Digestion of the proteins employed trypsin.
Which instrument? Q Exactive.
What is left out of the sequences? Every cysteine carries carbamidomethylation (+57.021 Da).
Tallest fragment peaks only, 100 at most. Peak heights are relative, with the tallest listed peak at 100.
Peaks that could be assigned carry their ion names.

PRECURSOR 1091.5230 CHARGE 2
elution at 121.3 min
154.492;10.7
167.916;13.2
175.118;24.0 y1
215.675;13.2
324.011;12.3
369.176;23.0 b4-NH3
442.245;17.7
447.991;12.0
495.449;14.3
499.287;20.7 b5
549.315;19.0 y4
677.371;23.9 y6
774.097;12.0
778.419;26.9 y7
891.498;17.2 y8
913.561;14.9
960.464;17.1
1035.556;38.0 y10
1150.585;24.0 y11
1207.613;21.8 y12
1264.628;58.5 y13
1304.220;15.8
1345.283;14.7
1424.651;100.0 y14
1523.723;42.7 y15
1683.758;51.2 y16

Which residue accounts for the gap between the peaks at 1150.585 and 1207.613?
The gap is 57.028, which matches glycine (G), residue mass 57.021.

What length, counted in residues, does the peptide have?
21 residues.

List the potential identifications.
{"GITNLCVCGGDGSLTGANLFR": "99%"}

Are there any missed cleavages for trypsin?
No site was missed.

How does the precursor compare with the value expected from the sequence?
m/z calculated: 1091.5226. Resulting error: +0.4 ppm.

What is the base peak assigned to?
The peak at m/z 1424.651 comes from y14, that is, the last 14 residues (CGGDGSLTGANLFR), charge 1+.